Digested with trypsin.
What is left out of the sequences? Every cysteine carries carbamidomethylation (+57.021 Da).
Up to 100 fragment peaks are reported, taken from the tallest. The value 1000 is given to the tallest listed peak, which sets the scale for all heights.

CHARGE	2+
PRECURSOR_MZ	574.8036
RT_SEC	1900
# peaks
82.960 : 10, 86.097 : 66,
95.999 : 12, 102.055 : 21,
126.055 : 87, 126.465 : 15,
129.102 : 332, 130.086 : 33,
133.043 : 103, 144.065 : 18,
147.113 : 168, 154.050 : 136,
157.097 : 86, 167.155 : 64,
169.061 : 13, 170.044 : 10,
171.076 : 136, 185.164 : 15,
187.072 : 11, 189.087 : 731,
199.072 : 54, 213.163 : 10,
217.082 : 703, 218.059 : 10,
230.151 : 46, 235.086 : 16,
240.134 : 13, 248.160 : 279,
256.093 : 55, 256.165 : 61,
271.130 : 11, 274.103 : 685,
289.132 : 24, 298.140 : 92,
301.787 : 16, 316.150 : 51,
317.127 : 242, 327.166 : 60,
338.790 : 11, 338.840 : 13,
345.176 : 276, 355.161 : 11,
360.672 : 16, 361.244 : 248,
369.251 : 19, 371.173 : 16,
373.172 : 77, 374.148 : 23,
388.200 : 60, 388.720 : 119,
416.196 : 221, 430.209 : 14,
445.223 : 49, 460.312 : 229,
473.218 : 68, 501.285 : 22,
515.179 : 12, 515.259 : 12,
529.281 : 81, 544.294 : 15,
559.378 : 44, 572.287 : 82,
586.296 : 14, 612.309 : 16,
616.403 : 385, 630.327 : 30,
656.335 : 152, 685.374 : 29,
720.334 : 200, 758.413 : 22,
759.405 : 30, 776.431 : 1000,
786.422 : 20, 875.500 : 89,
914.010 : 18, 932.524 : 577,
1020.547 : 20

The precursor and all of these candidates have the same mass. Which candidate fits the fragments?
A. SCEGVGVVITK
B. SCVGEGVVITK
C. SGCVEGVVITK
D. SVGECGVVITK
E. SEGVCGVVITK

Choose E, SEGVCGVVITK.

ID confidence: 99%
Annotation:
* 776.431 = y7
* 189.087 = a2
* 217.082 = b2
* 274.103 = b3
* 932.524 = y9
* 616.403 = y6
* 129.102 = y1-H2O
* 248.160 = y2
* 345.176 = a4
* 361.244 = y3
* 317.127 = int GVC
* 460.312 = y4
* 416.196 = int VCGV
* 147.113 = y1
* 388.720 = y7^2+
* 133.043 = imm. C(cam)
* 875.500 = y8
* 157.097 = int GV
* 373.172 = b4
* 86.097 = imm. L/I
* 256.165 = int GVV
* 256.093 = b3-H2O
* 199.072 = b2-H2O
* 230.151 = y2-H2O
* 559.378 = y5
* 130.086 = y1-NH3
* 759.405 = y7-NH3
* 374.148 = int GVCG
* 102.055 = imm. E
* 369.251 = int GVVI
* 169.061 = int EG-H2O
* 187.072 = int EG
* 355.161 = b4-H2O
* 218.059 = int CG